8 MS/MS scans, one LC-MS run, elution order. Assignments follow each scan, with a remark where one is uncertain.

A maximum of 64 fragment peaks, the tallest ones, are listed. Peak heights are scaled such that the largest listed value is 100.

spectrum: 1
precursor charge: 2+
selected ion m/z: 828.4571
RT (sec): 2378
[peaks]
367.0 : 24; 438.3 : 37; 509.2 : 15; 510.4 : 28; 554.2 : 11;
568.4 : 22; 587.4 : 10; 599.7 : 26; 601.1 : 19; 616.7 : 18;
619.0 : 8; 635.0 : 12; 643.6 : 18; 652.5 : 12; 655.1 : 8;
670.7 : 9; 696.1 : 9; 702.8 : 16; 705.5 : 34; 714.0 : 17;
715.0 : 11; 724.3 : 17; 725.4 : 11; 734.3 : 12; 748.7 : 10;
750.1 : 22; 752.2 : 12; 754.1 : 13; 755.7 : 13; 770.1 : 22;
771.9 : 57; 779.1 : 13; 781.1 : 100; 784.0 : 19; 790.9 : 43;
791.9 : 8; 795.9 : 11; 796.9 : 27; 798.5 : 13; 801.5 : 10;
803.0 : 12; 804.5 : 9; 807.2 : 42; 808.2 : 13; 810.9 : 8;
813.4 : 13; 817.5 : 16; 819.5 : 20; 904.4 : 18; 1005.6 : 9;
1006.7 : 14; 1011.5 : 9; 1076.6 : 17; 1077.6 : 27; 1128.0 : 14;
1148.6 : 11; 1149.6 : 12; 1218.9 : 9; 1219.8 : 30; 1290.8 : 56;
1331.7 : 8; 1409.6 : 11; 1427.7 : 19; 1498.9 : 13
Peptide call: (tmt)-HAAAATTTTAAAAAAR (98%)
Explained peaks: b1 = 367.0, b2 = 438.3, b3 = 509.2, y7 = 601.1, a6 = 724.3, b6-H2O = 734.3, b6 = 752.2, p-H2O 2+ = 819.5, y10 = 904.4, y11 = 1005.6, y12 = 1076.6

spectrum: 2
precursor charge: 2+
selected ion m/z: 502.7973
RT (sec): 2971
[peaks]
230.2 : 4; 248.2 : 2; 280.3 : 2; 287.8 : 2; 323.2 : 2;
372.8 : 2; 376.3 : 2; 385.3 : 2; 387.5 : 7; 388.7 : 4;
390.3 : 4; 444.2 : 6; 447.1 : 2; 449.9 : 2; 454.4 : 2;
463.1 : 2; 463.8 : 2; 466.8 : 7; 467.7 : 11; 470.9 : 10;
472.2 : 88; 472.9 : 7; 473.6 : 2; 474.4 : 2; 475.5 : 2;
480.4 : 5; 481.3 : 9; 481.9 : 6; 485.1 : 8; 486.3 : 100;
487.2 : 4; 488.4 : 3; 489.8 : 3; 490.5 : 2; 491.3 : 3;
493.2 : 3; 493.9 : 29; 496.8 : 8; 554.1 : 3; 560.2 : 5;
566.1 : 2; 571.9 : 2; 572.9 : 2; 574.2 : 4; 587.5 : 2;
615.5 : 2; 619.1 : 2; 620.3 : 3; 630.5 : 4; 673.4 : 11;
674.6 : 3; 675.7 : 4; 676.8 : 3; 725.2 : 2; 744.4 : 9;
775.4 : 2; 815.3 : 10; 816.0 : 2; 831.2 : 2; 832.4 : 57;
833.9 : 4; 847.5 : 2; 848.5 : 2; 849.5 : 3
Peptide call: unassigned

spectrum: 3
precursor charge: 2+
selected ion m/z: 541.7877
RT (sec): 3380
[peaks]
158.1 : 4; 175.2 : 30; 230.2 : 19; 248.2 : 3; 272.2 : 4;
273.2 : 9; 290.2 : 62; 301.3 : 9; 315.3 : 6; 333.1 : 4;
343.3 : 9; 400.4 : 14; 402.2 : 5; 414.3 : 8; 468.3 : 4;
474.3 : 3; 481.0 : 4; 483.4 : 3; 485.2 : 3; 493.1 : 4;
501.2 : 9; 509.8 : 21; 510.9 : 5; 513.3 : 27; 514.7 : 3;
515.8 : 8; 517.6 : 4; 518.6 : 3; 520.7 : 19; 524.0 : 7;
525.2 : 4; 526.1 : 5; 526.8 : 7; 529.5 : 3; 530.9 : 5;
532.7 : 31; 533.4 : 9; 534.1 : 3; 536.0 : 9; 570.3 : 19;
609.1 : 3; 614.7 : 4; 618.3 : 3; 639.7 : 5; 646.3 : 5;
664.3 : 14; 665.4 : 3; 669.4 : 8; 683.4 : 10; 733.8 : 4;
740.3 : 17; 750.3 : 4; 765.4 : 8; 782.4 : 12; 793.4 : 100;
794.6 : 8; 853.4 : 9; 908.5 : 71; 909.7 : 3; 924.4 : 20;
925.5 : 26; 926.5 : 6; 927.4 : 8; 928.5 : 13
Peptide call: (tmt)-LASYEDR (90%)
Explained peaks: y1-NH3 = 158.1, y1 = 175.2, y2-H2O = 272.2, y2-NH3 = 273.2, y2 = 290.2, a1 = 315.3, b1 = 343.3, y3-NH3 = 402.2, b2 = 414.3, b3-H2O = 483.4, b3 = 501.2, p-H2O 2+ = 532.7, b4-H2O = 646.3, b4 = 664.3, b4 13C = 665.4, y5 = 669.4, y6 = 740.3, a5 = 765.4, b5 = 793.4, b6 = 908.5

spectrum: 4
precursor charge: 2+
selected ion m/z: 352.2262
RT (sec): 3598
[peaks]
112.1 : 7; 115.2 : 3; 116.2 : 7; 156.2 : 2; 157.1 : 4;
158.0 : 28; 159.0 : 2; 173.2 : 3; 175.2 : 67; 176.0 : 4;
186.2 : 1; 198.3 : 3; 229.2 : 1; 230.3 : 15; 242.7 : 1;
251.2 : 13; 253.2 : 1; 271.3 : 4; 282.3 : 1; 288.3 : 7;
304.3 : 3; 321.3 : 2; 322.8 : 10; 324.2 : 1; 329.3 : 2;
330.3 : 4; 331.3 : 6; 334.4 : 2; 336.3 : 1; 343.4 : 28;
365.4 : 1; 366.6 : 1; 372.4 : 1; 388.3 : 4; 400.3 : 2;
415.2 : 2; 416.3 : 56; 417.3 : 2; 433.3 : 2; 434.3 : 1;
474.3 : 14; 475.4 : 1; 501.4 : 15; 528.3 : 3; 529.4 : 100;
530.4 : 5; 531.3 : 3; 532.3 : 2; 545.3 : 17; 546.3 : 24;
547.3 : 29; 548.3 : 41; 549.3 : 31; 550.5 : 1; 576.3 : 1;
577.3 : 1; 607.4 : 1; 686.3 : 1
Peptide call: none found

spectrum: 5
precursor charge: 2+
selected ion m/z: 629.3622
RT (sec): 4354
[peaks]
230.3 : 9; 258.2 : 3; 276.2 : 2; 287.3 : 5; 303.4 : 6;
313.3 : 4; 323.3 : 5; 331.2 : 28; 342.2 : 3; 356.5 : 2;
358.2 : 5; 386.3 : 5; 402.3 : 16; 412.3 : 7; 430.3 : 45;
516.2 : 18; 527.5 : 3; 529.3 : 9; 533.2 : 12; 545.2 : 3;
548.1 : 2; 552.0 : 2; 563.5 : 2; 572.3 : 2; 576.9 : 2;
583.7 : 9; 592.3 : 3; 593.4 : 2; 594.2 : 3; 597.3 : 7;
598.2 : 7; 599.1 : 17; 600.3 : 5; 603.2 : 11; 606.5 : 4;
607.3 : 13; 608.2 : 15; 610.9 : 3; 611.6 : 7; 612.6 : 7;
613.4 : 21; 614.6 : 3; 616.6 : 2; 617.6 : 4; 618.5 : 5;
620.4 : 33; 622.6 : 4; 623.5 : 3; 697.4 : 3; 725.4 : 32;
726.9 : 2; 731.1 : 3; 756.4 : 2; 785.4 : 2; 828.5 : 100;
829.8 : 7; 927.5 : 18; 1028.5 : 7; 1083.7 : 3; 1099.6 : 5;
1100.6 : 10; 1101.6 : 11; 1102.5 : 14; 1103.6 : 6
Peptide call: (tmt)-TVPVVPC(cam)TR (70%)
Explained peaks: y2 = 276.2, b1 = 331.2, a2 = 402.3, b2-H2O = 412.3, b2 = 430.3, y4-NH3 = 516.2, b3 = 527.5, y4 = 533.2, p-H2O 2+ = 620.4, b5 = 725.4, y7 = 828.5, y8 = 927.5, b8 = 1083.7

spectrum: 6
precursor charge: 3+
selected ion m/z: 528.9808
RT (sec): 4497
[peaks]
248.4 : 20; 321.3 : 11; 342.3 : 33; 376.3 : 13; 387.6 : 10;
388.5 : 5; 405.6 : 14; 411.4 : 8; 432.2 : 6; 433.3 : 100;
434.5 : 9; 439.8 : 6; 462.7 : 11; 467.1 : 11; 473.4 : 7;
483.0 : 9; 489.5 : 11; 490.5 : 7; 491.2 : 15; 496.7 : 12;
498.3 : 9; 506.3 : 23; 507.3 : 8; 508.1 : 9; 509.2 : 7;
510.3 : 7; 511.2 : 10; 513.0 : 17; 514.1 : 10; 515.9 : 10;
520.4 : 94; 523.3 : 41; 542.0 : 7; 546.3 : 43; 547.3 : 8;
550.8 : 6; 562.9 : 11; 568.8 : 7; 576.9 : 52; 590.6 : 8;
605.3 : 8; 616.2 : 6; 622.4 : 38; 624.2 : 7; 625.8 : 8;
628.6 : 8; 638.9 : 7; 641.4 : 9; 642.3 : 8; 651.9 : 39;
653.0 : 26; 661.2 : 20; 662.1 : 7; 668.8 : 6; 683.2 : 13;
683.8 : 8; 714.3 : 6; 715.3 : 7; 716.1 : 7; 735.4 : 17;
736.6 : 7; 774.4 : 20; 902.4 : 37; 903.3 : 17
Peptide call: (tmt)-TVC(cam)ALQHLGK(tmt) (85%)
Explained peaks: y4 2+ = 342.3, y1 = 376.3, b5 2+ = 387.6, y2 = 433.3, y2 13C = 434.5, y6 2+ = 462.7, y7 2+ = 498.3, b7-H2O 2+ = 511.2, b7 2+ = 520.4, p-H2O 3+ = 523.3, y3 = 546.3, y3 13C = 547.3, b8 2+ = 576.9, b9 2+ = 605.3, b4 = 661.2, b4 13C = 662.1, y4 = 683.2, b5 = 774.4, b6 = 902.4, b6 13C = 903.3

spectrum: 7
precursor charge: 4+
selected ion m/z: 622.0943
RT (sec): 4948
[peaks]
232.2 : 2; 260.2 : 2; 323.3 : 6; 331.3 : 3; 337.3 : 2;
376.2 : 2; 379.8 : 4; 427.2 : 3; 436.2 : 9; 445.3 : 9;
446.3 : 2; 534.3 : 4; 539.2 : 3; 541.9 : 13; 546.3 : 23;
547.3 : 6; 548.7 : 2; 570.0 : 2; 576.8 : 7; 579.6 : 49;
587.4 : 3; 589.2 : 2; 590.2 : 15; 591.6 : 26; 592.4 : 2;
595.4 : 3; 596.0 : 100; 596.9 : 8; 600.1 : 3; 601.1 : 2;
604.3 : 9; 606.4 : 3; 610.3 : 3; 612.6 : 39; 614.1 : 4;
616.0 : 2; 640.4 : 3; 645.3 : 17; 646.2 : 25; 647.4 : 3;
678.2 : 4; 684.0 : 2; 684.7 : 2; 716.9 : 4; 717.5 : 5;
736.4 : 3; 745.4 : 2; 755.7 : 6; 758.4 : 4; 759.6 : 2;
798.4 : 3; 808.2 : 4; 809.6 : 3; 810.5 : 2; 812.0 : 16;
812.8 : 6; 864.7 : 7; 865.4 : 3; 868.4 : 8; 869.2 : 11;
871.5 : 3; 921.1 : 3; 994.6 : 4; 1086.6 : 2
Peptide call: none found

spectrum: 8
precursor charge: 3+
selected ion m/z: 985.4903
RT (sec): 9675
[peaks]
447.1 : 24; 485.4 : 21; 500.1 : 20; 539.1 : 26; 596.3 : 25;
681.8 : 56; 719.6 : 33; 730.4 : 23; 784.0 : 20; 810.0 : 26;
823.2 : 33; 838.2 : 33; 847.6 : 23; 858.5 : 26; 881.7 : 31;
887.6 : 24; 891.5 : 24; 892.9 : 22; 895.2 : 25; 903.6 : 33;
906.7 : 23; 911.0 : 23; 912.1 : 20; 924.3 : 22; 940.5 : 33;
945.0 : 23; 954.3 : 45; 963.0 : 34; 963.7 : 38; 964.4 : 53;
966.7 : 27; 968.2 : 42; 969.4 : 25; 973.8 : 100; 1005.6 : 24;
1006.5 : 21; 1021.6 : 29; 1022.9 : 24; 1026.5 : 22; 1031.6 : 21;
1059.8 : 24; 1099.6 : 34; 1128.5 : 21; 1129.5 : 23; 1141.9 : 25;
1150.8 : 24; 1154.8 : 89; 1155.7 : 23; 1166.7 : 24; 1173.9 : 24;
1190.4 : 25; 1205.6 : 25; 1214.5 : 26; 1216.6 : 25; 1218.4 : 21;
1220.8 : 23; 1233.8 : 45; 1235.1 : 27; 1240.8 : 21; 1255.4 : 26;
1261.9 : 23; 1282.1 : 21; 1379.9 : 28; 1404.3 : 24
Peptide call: (tmt)-VGVAYQSAC(cam)TLDLNDLLNMAESQGR (45%)
Explained peaks: y8 2+ or y4 = 447.1, b3 = 485.4, b5 = 719.6, b6 = 847.6, b16-H2O 2+ or y17-H2O 2+ = 966.7, y9 = 1005.6, b19 2+ = 1154.8, b20 2+ = 1190.4, y11-NH3 = 1216.6, y11 = 1233.8, b11 = 1379.9

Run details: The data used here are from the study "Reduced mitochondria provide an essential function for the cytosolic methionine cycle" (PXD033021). The sample comes from Paratrimastix pyriformis. Experimental condition: material: cells; tmt channels: differential centrifugation subcellular fractions (LOPIT). The proteins underwent trypsin digestion. The peptide ions were fragmented by CID; the mass spectrometer was Orbitrap Fusion. Low-resolution MS/MS; allow 0.5 m/z on fragment masses.